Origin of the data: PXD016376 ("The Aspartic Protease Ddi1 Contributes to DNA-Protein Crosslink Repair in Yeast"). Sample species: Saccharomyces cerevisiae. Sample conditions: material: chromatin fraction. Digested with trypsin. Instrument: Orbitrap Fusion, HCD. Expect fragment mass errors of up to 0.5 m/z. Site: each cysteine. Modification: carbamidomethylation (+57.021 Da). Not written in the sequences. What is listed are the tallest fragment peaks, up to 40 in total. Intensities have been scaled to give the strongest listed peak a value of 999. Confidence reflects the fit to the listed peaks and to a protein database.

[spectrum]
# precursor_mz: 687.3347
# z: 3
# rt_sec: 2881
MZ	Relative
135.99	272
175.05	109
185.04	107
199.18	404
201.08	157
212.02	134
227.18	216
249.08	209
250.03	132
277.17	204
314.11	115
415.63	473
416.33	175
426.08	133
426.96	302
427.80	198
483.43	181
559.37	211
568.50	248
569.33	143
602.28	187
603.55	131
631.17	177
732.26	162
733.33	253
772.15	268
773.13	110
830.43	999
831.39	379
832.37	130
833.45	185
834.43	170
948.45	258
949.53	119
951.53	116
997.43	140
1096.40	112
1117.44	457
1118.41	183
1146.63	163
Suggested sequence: ASDNSRPMEEIPMNSIIR, probability 90%
Formula: C84H142N26O30S2
Calculated monoisotopic mass: 2058.9827 Da
Explained intensity: 42%
Bonds covered: 8 of 17
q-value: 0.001
Protein: Vacuolar protein sorting-associated protein 29 (VPS29, P38759)
Protein's organism: Saccharomyces cerevisiae
Observed mass: 2058.982 Da
Stretches of unproven order: A1-S2, D3-R6, P7-E10, N14-S15
Peak labels: 175.05 is y1 | 201.08 is y3++ | 415.63 is y7++ | 559.37 is b10++ | 602.28 is y5 | 631.17 is b6 | 733.33 is y6 | 830.43 is y7 | 831.39 is y7 isotope | 951.53 is y16++ | 1117.44 is b10 | 1118.41 is b10 isotope